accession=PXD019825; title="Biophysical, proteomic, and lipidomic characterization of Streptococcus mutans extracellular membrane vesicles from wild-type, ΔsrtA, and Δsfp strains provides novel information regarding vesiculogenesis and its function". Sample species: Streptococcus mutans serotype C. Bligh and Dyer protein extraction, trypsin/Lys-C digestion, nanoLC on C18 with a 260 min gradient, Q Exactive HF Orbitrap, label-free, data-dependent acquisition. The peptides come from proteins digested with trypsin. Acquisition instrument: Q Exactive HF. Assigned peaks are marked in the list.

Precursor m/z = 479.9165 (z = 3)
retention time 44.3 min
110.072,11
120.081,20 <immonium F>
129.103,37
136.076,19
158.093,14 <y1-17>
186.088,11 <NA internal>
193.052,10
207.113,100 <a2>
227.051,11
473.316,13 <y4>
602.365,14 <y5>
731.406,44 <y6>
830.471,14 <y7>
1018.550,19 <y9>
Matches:
1. SFNASTVEELGKR: fairly confident, 90%
Modifications: none
Molecular formula: C61H100N18O22
Calculated mass: 1436.7260 Da
Explained intensity: 74%
Protein: DNA topoisomerase 4 subunit A (parC, A0AAX1K3Q6)
Location: 519-531
Measured neutral mass: 1436.728 Da
Order not shown by the fragments: S1-A4, S5-T6, L10-R13